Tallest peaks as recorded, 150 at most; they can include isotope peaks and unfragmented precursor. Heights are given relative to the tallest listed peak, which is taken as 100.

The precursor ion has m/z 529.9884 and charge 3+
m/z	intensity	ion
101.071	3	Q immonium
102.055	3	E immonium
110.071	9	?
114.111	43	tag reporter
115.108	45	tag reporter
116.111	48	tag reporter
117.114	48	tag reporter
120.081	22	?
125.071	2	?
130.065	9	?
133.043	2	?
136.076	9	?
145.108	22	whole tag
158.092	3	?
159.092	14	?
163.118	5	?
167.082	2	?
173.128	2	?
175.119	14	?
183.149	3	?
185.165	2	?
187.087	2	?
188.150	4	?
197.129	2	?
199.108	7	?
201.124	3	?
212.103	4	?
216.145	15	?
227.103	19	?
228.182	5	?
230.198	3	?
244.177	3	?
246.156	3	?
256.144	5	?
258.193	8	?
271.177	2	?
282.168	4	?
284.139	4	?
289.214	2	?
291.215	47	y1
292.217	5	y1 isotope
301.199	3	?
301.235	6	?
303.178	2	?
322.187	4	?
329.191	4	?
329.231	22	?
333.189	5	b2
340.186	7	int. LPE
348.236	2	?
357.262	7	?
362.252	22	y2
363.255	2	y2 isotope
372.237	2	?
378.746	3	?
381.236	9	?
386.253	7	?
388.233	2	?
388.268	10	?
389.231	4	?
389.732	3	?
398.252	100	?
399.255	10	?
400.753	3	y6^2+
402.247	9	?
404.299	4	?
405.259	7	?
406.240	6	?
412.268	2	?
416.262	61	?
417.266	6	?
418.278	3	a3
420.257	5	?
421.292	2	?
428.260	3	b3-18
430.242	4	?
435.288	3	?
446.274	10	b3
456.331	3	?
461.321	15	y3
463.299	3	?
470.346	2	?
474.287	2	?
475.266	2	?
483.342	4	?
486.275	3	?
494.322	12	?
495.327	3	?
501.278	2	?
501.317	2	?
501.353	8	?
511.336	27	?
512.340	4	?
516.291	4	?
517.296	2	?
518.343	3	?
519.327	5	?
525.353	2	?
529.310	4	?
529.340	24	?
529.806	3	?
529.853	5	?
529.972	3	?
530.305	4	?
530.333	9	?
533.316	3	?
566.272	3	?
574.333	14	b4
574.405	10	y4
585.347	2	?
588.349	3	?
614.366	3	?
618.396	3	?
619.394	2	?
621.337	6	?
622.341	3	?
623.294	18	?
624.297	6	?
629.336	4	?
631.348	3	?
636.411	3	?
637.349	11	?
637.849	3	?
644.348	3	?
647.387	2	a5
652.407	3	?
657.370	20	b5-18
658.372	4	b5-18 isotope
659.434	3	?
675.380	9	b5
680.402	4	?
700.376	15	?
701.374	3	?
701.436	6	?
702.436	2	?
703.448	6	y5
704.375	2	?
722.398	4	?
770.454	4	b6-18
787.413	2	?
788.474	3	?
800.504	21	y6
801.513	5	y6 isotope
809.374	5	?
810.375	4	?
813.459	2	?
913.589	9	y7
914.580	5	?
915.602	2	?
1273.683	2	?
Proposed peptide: [iTRAQ4plex]-STLQTLPEIVAK[iTRAQ4plex] [very high]
Modified residues: an iTRAQ 4-plex tag on the N-terminus and an iTRAQ 4-plex tag on K12
Error: -3.3 ppm
Intensity explained: 35%
Bond coverage: 10 of 11
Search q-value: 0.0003
Precursor neutral mass: 1586.943 Da
Order not shown by the fragments: S1-T2

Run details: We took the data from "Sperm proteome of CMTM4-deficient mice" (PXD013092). Sample organism: Mus musculus. Digested with trypsin. The instrument in this experiment was Q Exactive.